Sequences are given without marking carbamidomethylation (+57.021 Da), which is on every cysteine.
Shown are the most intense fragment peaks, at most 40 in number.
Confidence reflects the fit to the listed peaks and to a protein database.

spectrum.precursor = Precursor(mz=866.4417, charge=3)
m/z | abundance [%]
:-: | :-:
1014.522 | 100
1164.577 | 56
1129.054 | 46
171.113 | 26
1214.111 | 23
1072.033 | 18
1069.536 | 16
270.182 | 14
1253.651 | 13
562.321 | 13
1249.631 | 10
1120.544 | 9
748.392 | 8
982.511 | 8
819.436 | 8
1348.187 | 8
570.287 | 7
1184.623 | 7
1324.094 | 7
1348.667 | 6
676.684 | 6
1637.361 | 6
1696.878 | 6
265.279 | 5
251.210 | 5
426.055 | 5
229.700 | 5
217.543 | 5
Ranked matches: {"VAVANDPQGNGHALALSYAWGIGSTK": "90%"}
Mods: none
Elemental formula: C115H177N33O36
Precursor error: -0.0 ppm
Explained intensity: 84%
Bonds covered: 12 of 25
Organism: Ferrimicrobium acidiphilum
Peptide ends: one end was not made by the enzyme
Residues whose order the peaks leave open: P7-L14, A15-L16, G21-K26
Fragment matches: 1014.522: y20++, 1164.577: y23++, 1129.054: y22++, 171.113: b2+, 1214.111: y24++, 1072.033: y21++, 1069.536: y10+, 270.182: b3+, 1253.651: y12+, 562.321: y6+, 1249.631: y25++, 1120.544: y22-NH3++, 748.392: y7+, 982.511: y9+, 819.436: y8+, 570.287: b6+

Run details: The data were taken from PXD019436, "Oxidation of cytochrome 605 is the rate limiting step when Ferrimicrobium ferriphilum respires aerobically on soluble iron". Sample species: Ferrimicrobium acidiphilum DSM 19497. Sample details: strain: DSM 19497; material: cells. Enzyme: trypsin. Tandem mass spectra were obtained on Orbitrap Fusion by means of HCD fragmentation.